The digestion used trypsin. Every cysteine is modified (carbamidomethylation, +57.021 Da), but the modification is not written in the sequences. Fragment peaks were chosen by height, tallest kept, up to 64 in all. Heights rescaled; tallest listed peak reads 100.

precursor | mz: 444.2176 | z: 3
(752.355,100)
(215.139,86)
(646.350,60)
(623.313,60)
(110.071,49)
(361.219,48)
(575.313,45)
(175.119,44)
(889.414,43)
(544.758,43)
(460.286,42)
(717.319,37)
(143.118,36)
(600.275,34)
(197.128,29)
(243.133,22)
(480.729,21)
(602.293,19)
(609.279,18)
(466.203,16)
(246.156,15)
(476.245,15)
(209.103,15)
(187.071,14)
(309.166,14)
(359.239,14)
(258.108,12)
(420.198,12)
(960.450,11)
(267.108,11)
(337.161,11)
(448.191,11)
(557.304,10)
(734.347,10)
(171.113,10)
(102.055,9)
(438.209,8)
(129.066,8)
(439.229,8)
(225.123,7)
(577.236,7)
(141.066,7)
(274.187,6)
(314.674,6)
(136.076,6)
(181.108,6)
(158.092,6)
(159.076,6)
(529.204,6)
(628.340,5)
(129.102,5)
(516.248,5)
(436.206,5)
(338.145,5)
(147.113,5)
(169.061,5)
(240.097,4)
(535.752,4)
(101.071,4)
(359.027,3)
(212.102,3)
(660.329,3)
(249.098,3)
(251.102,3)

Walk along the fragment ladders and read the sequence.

The 3+ precursor ion, m/z 444.2176, has neutral mass 1329.631 Da.

y series, C-terminal residue first, counted from water plus a proton (19.018):
y1 175.119: +156.101 = R
y2 274.187: +99.068 = V
y3 361.219: +87.032 = S
y4 476.245: +115.026 = D
y5 623.313: +147.068 = F
y6 752.355: +129.042 = E
y7 889.414: +137.059 = H
y8 960.450: +71.036 = A
From the last y ion up to MH+: 370.19 = a stretch that the mass alone does not identify

Combined: [gap 370.19]AHEFDSVR. These steps give only the mass of each gap.

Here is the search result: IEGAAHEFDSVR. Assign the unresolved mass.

370.19 = IEGA (calculated 370.185)
Peptide mass: 1329.631 Da (calculated).

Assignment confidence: secure
Marked peaks:
101.071 internal GA-28
102.055 imm. E
110.071 imm. H
129.066 internal GA
158.092 y1-17
159.076 internal EG-28
169.061 internal EG-18
175.119 y1
181.108 internal AH-28
187.071 internal EG
209.103 internal AH
215.139 a2
225.123 b2-18
240.097 internal EGA-18
243.133 b2
249.098 internal HE-18
258.108 internal EGA
267.108 internal HE
274.187 y2
337.161 internal GAAH
338.145 internal AHE
361.219 y3
436.206 y7-18^2+
438.209 parent-18^3+
476.245 y4
480.729 y8^2+
516.248 y9^2+
529.204 internal HEFD
535.752 y10-18^2+
544.758 y10^2+
600.275 y11-18^2+
609.279 y11^2+
623.313 y5
734.347 y6-18
752.355 y6
889.414 y7
960.450 y8